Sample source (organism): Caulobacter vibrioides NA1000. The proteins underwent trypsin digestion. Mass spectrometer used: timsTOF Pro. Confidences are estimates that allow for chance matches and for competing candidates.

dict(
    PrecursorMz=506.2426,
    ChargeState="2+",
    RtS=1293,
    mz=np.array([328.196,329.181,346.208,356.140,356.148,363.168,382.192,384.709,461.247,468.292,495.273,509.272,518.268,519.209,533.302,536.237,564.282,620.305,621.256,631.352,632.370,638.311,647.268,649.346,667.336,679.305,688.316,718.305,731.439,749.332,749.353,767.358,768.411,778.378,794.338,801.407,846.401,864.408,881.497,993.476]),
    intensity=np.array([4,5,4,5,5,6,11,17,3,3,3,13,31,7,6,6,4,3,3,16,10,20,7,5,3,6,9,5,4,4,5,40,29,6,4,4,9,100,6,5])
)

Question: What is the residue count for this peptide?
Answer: Residues: 8.

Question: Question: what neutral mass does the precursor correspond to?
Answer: 1010.471 Da, calculated as (m/z − 1.00728) × 2.

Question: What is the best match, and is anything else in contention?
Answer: FPEEYQAK (firm)

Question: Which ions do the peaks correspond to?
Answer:
- 328.196: y_3-H2O
- 329.181: y_3-NH3
- 346.208: y_3
- 356.148: int PEE
- 363.168: int YQA
- 509.272: y_4
- 519.209: int PEEY
- 620.305: y_5-H2O
- 638.311: y_5
- 647.268: int PEEYQ
- 718.305: int PEEYQA
- 749.353: y_6-H2O
- 767.358: y_6
- 794.338: b_6
- 846.401: y_7-H2O
- 864.408: y_7
Likely also present: MIHLGANTR (2+, m/z 506.77): b_3 382.192, y_4 461.247, b_4 495.273, y_5 518.268, y_6 631.352, y_7 768.411, y_8 881.497